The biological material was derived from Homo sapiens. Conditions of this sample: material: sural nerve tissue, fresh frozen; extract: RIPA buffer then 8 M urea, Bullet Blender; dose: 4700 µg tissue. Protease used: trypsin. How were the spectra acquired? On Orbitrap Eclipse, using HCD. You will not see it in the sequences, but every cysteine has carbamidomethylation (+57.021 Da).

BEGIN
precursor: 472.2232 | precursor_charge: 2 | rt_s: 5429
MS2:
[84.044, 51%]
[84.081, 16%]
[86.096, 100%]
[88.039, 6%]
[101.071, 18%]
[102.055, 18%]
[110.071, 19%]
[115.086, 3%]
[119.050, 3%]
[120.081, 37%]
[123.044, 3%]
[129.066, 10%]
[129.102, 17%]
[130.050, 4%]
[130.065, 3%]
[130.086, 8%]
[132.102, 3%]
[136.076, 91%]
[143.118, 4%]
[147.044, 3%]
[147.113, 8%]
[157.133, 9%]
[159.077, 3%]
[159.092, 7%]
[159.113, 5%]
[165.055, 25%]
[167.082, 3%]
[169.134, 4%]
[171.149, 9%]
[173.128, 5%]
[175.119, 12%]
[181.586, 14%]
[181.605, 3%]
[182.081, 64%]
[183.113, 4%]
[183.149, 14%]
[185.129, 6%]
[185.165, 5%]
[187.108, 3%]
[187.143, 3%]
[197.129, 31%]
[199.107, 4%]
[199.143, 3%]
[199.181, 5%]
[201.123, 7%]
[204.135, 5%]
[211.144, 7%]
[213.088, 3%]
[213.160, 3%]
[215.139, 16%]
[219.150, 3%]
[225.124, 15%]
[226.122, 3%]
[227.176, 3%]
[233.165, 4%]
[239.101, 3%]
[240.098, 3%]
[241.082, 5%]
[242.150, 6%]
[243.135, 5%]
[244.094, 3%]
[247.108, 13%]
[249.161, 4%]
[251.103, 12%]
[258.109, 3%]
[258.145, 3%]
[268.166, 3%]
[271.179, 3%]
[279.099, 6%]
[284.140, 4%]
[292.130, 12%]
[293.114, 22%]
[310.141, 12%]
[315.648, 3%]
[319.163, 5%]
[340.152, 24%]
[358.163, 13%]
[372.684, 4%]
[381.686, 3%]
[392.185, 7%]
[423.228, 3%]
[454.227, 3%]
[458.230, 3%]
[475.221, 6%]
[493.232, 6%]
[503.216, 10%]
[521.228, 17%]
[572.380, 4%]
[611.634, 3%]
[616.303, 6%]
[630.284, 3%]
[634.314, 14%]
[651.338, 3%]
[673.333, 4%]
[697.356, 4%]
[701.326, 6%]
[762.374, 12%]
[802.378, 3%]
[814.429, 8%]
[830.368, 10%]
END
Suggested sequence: EIDYIQY (confidence 0.95)
PTMs: none; Chemical formula: C44H62N8O15; Protein's organism: Homo sapiens; Neutral mass: 942.432 Da; Peptide ends: one end was not made by the enzyme; Order taken from the database: E1-I2
Ion assignments:
  84.044 immonium E-H2O
  86.096 immonium L/I
  88.039 immonium D
  101.071 immonium Q
  102.055 a1+
  136.076 immonium Y
  182.081 y1+
  215.139 a2+
  225.124 b2-H2O+
  242.150 int(IQ)
  243.135 b2+
  251.103 int(DY-CO)
  279.099 int(DY)
  292.130 y2-H2O+
  293.114 y2-NH3+
  310.141 y2+
  340.152 b3-H2O+
  358.163 b3+
  392.185 int(IDY)
  423.228 y3+
  493.232 a4+
  503.216 b4-H2O+
  521.228 b4+
  616.303 b5-H2O+
  634.314 b5+
  701.326 y5+
  762.374 b6+